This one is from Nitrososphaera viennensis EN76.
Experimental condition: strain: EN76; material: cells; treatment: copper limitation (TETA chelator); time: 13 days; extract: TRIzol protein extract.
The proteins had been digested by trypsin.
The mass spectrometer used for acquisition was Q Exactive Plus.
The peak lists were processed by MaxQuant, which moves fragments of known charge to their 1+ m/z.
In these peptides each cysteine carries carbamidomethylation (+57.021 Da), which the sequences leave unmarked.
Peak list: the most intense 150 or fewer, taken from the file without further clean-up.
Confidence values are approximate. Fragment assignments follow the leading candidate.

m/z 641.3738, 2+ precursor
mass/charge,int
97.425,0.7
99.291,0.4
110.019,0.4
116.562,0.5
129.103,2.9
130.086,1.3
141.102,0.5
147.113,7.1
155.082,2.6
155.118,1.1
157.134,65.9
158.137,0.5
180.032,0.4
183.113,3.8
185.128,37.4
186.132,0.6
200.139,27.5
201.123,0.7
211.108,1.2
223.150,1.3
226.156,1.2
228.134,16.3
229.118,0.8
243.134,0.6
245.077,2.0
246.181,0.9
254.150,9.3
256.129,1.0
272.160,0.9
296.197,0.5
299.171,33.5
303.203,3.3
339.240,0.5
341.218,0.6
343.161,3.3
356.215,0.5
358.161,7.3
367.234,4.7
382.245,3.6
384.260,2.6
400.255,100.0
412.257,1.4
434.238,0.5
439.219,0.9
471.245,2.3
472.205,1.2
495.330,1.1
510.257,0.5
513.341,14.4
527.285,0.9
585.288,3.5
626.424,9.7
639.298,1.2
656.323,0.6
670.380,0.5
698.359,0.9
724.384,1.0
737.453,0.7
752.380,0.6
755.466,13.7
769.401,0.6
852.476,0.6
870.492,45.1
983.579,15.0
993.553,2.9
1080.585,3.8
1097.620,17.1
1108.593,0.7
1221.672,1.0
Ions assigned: 400.255 y(4)+, 157.134 a(2)+, 870.492 y(8)+, 185.128 b(2)+, 299.171 b(3)+, 200.139 internal LN-CO, 1097.620 y(10)+, 228.134 internal LN, 983.579 y(9)+, 513.341 y(5)+, 755.466 y(7)+, 626.424 y(6)+, 254.150 internal PGV, 358.161 internal LDE, 147.113 y(1)+, 367.234 internal LPGV, 1080.585 y(10)-NH3+, 382.245 y(4)-H2O+, 343.161 internal NLD, 303.203 y(3)+, 129.103 y(1)-H2O+, 155.082 internal PG, 384.260 a(4)+, 471.245 internal LDEL, 245.077 internal DE, 412.257 b(4)+, 130.086 y(1)-NH3+, 472.205 internal NLDE, 639.298 b(6)-NH3+, 527.285 b(5)+, 246.181 y(2)+, 229.118 internal LD, 201.123 internal LD-CO, 737.453 y(7)-H2O+, 752.380 b(7)-NH3+, 852.476 y(8)-H2O+, 341.218 internal LNL, 769.401 b(7)+, 243.134 internal EL, 656.323 b(6)+, 186.132 b(2)+ 13C, 510.257 b(5)-NH3+, 158.137 a(2)+ 13C, 356.215 internal ELL
First choice: ALNLDELLPGVK [almost certain, 99%]
Formula: C58H100N14O18 | Monoisotopic mass: 1280.7340 Da | Precursor error: -0.7 ppm | Cleavages seen: 10 of 11 | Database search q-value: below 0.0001 | Protein match: Iron-sulfur cluster carrier protein (NVIE_003770, A0A060HCV6) | Location: 85-96